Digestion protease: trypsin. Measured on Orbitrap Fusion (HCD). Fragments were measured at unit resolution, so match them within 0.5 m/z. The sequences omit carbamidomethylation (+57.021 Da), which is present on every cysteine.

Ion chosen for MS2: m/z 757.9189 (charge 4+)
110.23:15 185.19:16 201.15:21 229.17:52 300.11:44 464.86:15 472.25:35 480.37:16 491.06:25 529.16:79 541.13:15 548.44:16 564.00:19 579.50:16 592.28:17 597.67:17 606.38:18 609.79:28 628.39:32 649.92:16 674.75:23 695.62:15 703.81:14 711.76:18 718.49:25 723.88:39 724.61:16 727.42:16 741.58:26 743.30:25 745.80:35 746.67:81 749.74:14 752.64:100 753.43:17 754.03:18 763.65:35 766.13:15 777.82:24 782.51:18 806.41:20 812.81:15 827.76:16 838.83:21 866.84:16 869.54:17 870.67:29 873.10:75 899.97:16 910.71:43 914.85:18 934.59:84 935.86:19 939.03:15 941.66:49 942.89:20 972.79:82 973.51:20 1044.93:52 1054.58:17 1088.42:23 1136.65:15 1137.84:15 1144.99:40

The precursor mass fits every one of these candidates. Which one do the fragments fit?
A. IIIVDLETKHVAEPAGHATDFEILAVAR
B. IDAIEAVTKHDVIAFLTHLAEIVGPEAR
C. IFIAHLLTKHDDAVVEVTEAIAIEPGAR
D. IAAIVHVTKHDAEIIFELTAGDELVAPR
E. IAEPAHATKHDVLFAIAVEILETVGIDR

B = IDAIEAVTKHDVIAFLTHLAEIVGPEAR. Matched b and y ions: 6 for A, 21 for B, 9 for C, 9 for D and 10 for E.

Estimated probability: 99%
Ions assigned:
472.25	y4
529.16	y5
628.39	y6
741.58	y7
870.67	y8
1054.58	y10
806.41	y22+++
873.10	y24+++
934.59	y26+++
972.79	y27+++
229.17	b2
300.11	b3
597.67	b11++
1144.99	b21++
763.65	b21+++
201.15	a2
703.81	b13++ or y13++
812.81	y15++ or b15++
910.71	y25+++ or b17-H2O++
941.66	y9 or b9
1044.93	y19++ or b19++
110.23	imm. H